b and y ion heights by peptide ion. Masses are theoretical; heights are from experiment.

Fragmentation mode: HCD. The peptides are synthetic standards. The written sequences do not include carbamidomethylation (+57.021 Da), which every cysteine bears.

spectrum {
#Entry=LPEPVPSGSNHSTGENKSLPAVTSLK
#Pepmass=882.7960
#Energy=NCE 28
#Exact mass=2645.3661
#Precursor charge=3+
147.113 = 3 "y1"
211.144 = 17 "b2"
260.197 = 2 "y2"
340.187 = 27 "b3"
347.229 = 3 "y3"
437.239 = 2 "b4"
448.277 = 6 "y4"
536.308 = 18 "b5"
547.345 = 2 "y5"
601.794 = 1 "b12++"
672.380 = 2 "y13++"
715.435 = 18 "y7"
722.904 = 3 "y14++"
745.350 = 2 "b15++"
766.420 = 4 "y15++"
802.371 = 2 "b16++"
828.519 = 3 "y8"
866.418 = 5 "b17++"
891.971 = 2 "y17++"
909.935 = 2 "b18++"
915.551 = 11 "y9"
963.998 = 4 "y19++"
966.477 = 5 "b19++"
1007.514 = 5 "y20++"
1043.646 = 2 "y10"
1056.040 = 100 "y21++"
1105.574 = 7 "y22++"
1154.101 = 58 "y23++"
1157.689 = 3 "y11"
1218.622 = 10 "y24++"
1267.148 = 2 "y25++"
1531.833 = 2 "y15"
}

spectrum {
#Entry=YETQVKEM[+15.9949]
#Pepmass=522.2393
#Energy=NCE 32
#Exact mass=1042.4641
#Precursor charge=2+
166.053 = 17 "y1"
293.113 = 84 "b2"
295.096 = 13 "y2"
325.663 = 2 "y5++"
394.161 = 8 "b3"
423.191 = 95 "y3"
522.259 = 95 "y4"
621.288 = 2 "b5"
650.318 = 26 "y5"
751.365 = 100 "y6"
880.408 = 20 "y7"
}

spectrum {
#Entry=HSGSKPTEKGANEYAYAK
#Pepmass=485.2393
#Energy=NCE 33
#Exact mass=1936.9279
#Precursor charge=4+
147.113 = 100 "y1"
218.150 = 63 "y2"
225.098 = 54 "b2"
282.120 = 8 "b3"
369.152 = 25 "b4"
381.213 = 43 "y3"
452.250 = 100 "y4"
481.237 = 100 "y13+++"
496.236 = 20 "b14+++"
497.247 = 39 "b5"
540.775 = 32 "b11++"
557.780 = 15 "y10++"
597.797 = 13 "b12++"
600.964 = 24 "y17+++"
615.314 = 71 "y5"
662.318 = 19 "b13++"
672.825 = 26 "y12++"
721.352 = 48 "y13++"
744.356 = 33 "y6"
779.368 = 32 "b15++"
986.458 = 25 "y9"
}

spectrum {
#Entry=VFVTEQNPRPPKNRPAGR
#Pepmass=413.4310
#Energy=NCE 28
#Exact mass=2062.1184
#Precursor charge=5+
175.119 = 2 "y1"
247.144 = 10 "b2"
335.691 = 2 "y6++"
415.914 = 23 "y11+++"
448.265 = 5 "y8++"
453.929 = 14 "y12+++"
496.615 = 22 "y13+++"
496.791 = 4 "y9++"
539.629 = 32 "y14+++"
573.312 = 100 "y15+++"
584.809 = 2 "b10++"
606.334 = 10 "y16+++"
}